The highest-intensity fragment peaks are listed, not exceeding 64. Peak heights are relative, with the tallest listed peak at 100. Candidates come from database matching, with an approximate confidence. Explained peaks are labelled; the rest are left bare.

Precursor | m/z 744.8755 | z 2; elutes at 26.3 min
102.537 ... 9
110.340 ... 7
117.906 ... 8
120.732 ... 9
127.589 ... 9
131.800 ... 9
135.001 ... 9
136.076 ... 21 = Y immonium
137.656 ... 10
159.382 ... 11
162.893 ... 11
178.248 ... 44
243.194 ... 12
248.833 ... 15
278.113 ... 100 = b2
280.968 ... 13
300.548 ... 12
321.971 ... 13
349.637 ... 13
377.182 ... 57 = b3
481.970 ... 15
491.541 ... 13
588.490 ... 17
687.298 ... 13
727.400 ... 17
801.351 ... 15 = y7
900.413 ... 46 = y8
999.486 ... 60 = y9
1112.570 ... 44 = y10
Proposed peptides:
* YNVIVVNNHSSDK, probability 0.99
Modifications: none
Elemental formula: C64H101N19O22
Monoisotopic mass: 1487.7369 Da
Error: -0.3 ppm
Matched intensity: 54%
Bond coverage: 5 of 12
Source protein: Glycosyltransferase family 2 protein (CTM59_00365, A0A2M8TL17)
Location: 282-294
Species: Prevotella intermedia
Measured neutral mass: 1487.736 Da
Stretches of unproven order: Y1-N2, N7-K13

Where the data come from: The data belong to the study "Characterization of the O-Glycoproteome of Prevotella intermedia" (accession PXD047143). The material is from Prevotella intermedia ATCC 25611 = DSM 20706. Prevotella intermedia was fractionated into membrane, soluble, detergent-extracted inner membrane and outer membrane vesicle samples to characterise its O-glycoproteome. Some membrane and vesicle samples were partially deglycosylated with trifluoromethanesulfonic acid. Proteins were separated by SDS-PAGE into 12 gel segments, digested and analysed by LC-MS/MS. Recorded for this sample: strain: ATCC 25611. The enzyme used for digestion was trypsin. The instrument was Orbitrap Fusion Lumos.